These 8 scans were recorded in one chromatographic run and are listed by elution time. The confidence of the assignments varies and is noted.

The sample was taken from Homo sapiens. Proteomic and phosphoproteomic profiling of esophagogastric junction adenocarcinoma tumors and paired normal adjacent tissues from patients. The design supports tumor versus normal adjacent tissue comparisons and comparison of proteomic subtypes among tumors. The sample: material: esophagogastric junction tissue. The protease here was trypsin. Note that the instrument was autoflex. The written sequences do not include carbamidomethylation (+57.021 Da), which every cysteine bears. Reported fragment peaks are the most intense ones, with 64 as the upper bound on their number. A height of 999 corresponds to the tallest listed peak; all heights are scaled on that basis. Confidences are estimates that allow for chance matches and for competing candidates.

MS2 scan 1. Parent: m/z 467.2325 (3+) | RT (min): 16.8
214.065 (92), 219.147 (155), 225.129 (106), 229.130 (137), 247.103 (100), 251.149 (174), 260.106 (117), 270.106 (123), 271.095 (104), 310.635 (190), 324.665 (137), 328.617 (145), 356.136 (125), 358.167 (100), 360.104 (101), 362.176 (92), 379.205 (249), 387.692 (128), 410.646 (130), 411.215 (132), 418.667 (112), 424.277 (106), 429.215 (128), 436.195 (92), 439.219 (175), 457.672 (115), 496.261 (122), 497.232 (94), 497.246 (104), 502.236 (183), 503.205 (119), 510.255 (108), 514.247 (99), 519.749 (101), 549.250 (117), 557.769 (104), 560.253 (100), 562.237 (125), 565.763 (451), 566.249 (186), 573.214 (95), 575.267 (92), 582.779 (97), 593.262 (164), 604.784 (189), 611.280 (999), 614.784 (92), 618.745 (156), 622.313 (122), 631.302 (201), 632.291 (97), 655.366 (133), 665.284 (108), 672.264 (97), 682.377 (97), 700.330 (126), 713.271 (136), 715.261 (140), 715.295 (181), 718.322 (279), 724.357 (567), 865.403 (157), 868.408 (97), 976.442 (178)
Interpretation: GVLHQFSGT(-18.01)ETNK
Match confidence: 0.35
Lower-ranked matches: GVLHQFSGTET(-18.01)NK [0.20]; GVLHQFSGTE(-18.01)TNK [0.15]; GVLHQFS(-18.01)GTETNK [0.15]
Positional isomers that this scan does not fully resolve.
Fragment annotation (top candidate): 497.232 y9(2+), 519.749 b10(2+), 565.763 y10(2+), 622.313 y11(2+), 631.302 y6, 682.377 b6, 700.330 y7-18, 865.403 y8, 976.442 y9-17

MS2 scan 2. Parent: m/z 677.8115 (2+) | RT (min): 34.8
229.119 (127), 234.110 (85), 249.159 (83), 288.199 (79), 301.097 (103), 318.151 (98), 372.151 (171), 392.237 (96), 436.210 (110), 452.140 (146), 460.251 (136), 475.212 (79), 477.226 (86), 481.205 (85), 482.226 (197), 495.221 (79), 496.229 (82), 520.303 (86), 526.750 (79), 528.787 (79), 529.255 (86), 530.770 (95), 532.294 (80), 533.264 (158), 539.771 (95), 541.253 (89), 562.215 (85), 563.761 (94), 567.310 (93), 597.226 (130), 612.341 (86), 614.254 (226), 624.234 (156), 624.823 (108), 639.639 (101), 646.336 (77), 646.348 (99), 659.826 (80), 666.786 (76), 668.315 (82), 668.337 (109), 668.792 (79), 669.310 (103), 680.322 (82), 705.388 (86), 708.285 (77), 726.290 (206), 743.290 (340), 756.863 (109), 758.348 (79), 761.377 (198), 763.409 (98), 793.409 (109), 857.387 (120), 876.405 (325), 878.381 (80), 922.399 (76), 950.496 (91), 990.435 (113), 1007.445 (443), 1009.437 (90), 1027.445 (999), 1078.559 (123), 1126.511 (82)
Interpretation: DLVGNIEQNEHS
Match confidence: 0.80
Fragment annotation: 229.119 b2, 372.151 y3, 482.226 b5-17, 563.761 y10(2+), 597.226 y5-17, 612.341 b6, 614.254 y5, 743.290 y6, 1009.437 y9-18, 1027.445 y9, 1126.511 y10

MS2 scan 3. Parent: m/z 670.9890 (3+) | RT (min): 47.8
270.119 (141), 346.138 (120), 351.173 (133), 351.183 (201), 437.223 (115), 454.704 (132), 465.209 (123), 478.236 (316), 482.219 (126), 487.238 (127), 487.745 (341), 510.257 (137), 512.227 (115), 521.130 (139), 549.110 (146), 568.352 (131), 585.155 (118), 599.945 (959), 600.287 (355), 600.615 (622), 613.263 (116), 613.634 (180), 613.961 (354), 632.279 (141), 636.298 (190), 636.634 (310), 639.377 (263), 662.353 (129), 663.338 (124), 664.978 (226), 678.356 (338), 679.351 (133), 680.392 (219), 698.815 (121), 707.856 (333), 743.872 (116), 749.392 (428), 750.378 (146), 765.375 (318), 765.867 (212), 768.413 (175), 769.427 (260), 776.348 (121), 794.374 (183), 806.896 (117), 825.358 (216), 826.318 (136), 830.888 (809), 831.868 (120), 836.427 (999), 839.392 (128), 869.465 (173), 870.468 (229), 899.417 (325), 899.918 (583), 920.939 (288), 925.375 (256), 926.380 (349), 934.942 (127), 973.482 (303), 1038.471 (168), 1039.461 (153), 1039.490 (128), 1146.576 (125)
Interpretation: NVHMN(+0.98)DNVLHSAFEVGAR
Match confidence: 0.85
Lower-ranked matches: NVHMNDN(+0.98)VLHSAFEVGAR [0.15]
Positional isomers that this scan does not fully resolve.
Theoretical neutral mass: 2009.9378 Da | Cleavages seen: 10 of 17 | Residues the ladder does not order: N1-V2, D6-N7, F13-R18
Fragment annotation (top candidate): 351.173 b3, 478.236 y9-18(2+), 482.219 b4, 487.238 y9(2+), 599.945 y16(3+), 664.978 precursor-18(3+), 678.356 y6, 707.856 y13(2+), 749.392 y7, 765.375 y14(2+), 826.318 b7, 830.888 y15(2+), 836.427 y8, 899.417 y16(2+), 899.918 y16(2+)+i, 925.375 b8, 973.482 y9, 1038.471 b9

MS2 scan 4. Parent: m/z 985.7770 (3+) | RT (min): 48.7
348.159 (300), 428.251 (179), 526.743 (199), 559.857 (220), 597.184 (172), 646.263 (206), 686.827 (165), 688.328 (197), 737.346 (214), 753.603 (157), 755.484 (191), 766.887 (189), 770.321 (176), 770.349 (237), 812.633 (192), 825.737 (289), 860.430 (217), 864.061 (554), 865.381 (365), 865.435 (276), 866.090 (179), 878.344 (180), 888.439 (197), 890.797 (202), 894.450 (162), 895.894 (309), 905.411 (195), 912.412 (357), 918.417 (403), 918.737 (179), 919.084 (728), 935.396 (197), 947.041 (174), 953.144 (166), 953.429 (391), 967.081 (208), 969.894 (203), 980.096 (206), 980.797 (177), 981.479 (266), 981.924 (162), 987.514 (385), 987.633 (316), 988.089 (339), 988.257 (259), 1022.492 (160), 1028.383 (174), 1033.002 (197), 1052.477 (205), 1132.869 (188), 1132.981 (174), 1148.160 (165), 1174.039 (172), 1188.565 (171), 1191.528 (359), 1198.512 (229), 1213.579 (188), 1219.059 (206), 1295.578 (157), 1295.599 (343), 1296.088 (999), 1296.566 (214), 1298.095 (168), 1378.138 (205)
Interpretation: TTYPIDETMIHNGPPHN(+0.98)SNFGYSYAK
Match confidence: 0.20
Lower-ranked matches: TTYPIDETMIHN(+0.98)GPPHNSNFGYSYAK [0.15]; TTYPIDETMIHNGPPHNSN(+0.98)FGYSYAK [0.10]
Positional isomers that this scan does not fully resolve.
Fragment annotation (top candidate): 348.159 b3-18, 688.328 y6, 737.346 b13(2+), 770.349 y14(2+), 864.061 y23(3+), 895.894 y16(2+), 918.417 y24(3+), 980.096 precursor-17(3+), 1052.477 b9, 1295.578 y23(2+)

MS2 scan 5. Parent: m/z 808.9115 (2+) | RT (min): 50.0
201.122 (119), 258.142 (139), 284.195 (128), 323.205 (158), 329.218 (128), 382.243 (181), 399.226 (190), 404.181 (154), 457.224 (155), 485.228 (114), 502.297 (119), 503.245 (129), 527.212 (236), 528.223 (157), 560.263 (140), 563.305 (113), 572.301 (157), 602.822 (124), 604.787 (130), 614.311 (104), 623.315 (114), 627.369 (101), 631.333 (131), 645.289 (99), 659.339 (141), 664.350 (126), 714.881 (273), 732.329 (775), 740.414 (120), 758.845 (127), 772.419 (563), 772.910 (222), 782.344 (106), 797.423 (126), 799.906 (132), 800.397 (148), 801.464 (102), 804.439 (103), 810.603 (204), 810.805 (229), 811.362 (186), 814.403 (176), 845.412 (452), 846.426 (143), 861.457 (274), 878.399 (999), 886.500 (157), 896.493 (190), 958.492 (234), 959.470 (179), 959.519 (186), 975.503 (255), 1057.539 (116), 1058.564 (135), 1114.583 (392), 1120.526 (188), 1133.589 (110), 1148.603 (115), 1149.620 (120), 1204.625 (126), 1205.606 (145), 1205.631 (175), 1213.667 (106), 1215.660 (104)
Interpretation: SGSTAVGVLISPQHTY
Match confidence: 0.90
Theoretical neutral mass: 1615.8206 Da | Cleavages seen: 7 of 15 | Termini: one end was not made by the enzyme | Residues the ladder does not order: S1-A5, P12-Y16
Fragment annotation: 404.181 b5, 485.228 b6-18, 503.245 b6, 560.263 b7, 645.289 y5, 659.339 b8, 732.329 y6, 772.419 b9, 799.906 precursor-18(2+), 800.397 precursor-17(2+), 845.412 y7, 958.492 y8, 1114.583 y10, 1213.667 y11

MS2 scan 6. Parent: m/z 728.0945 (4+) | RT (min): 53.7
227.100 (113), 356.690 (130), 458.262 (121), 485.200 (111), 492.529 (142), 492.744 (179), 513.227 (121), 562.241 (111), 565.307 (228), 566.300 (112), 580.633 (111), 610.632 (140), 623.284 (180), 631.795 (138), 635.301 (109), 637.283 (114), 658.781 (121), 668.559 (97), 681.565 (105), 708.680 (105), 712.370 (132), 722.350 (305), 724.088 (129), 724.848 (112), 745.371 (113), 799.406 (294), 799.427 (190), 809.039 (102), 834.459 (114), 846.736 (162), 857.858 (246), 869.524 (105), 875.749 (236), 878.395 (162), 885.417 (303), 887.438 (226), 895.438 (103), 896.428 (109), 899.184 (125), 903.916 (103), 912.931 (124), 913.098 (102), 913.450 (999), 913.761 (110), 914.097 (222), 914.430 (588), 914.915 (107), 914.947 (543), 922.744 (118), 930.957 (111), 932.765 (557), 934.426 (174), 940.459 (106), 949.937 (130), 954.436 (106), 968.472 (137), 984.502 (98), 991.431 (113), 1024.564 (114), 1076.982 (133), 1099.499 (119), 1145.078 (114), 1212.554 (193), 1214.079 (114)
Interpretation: LGN(+0.98)SIGTLTAHDRDEENTANSFLNYR
Match confidence: 0.70
Lower-ranked matches: LGNSIGTLTAHDRDEEN(+0.98)TANSFLNYR [0.10]
Positional isomers that this scan does not fully resolve.
Fragment annotation (top candidate): 356.690 y5(2+), 492.744 y8(2+), 565.307 y4, 712.370 y5, 799.406 y6, 895.438 y7-18, 896.428 y7-17, 903.916 b17-18(2+), 912.931 b17(2+), 913.450 y7, 913.761 y24(3+), 914.097 y24(3+)+i, 914.430 y24(3+)+2i, 932.765 y25(3+), 954.436 b18-18(2+), 984.502 y8, 1076.982 y18(2+), 1099.499 b21(2+), 1212.554 y21(2+)

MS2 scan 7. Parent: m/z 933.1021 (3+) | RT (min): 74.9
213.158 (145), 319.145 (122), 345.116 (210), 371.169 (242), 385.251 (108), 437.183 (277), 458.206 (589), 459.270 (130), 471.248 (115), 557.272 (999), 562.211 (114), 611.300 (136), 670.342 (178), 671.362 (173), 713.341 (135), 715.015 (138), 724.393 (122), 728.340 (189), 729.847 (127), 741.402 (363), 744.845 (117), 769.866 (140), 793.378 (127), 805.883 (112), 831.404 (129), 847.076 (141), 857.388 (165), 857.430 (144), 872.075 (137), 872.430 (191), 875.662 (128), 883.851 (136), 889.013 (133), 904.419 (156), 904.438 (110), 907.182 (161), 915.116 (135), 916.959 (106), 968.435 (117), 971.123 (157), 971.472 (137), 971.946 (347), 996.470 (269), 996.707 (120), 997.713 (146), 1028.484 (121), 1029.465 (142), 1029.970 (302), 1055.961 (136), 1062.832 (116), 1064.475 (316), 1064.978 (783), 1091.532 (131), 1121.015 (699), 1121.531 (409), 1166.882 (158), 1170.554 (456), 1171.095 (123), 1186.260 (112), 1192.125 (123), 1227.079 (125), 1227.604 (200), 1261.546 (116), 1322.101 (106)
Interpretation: SPCIVLADADLDNAVEFAHHGVFYH
Match confidence: 0.90
Theoretical neutral mass: 2796.2966 Da | Cleavages seen: 5 of 24 | Termini: one end was not made by the enzyme | Residues the ladder does not order: S1-C3, D8-H25
Fragment annotation: 458.206 b4, 557.272 b5, 741.402 b7, 1055.961 y19-17(2+), 1064.475 y19(2+), 1064.978 y19(2+)+i, 1121.015 y20(2+), 1170.554 y21(2+), 1227.079 y22(2+)

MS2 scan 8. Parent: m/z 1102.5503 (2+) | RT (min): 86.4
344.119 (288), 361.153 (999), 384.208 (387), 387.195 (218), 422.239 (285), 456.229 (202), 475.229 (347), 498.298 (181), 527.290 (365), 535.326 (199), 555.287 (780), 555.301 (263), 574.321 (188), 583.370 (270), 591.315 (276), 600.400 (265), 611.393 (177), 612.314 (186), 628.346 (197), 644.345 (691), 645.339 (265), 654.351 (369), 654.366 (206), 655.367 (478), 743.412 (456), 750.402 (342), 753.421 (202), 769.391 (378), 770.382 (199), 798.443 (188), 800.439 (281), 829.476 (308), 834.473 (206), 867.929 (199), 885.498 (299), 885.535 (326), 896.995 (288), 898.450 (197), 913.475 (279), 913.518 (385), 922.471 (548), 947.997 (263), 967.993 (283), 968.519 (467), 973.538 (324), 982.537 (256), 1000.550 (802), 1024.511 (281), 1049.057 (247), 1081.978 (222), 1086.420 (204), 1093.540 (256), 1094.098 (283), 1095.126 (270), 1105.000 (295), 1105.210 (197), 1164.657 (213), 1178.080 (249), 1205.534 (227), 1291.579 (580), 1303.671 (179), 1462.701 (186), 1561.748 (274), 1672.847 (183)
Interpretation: CLSLGLVGLSFCGADVGGFFK
Match confidence: 0.90
Theoretical neutral mass: 2203.0806 Da | Cleavages seen: 9 of 20 | Termini: one end was not made by the enzyme | Residues the ladder does not order: C1-S3, L4-L6, F11-A14, G17-K21
Fragment annotation: 361.153 b3, 456.229 b4-18, 555.287 y5, 644.345 b6, 654.366 y6, 743.412 b7, 769.391 y7, 800.439 b8, 913.475 y18-18(2+), 913.518 b9, 922.471 y18(2+), 982.537 b10-18, 1000.550 b10, 1093.540 precursor-18(2+), 1291.579 y12